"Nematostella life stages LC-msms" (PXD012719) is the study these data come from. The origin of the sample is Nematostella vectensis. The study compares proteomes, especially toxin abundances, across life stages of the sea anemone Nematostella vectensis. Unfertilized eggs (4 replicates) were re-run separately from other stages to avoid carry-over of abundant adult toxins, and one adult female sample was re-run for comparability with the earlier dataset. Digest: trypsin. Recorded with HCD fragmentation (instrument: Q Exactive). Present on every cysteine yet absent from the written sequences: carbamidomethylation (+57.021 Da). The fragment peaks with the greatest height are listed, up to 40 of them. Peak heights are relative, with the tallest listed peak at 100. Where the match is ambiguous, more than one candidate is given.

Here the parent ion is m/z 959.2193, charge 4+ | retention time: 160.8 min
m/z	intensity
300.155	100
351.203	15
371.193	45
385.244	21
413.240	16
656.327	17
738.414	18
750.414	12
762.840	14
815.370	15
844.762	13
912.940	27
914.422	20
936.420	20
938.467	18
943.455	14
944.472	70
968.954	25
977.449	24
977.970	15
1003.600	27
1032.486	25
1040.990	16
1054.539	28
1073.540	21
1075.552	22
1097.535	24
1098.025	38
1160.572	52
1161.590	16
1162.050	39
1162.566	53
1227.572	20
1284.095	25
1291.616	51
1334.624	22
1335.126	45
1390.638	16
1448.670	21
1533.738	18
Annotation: y6 at 738.414, y9 +GMF at 1073.540, y10 +S at 1160.572, y11 +M at 1291.616, y13 +EI at 1533.738, y15²⁺ +YQ at 912.940, y17²⁺ +QQ at 1040.990, y18²⁺ +L at 1097.535, y19²⁺ +E at 1162.050, b3 +LAD at 300.155, b4 +I at 413.240, b7 +AGD at 656.327, b11 at 1054.539, y17-NH3²⁺ at 1032.486, a4 at 385.244, internal ELQ at 371.193
Candidate: LADIAGDLGLDLTNEELQQYQEIMSGMFNTTFKK 0.90
Chemical formula: C168H265N41O57S2
Theoretical neutral mass: 3832.8539 Da
Precursor error: -1.5 ppm
Explained intensity: 47%
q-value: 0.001
Source protein: Amidase domain-containing protein (NEMVEDRAFT_v1g114332, A7SDJ6)
Position in protein: 15-48
Species: Nematostella vectensis
Observed mass: 3832.848 Da
Residues whose order the peaks leave open: L1-D3, A5-D7, L8-D11, L12-E15, Y20-Q21, E22-I23, G26-F28, N29-K34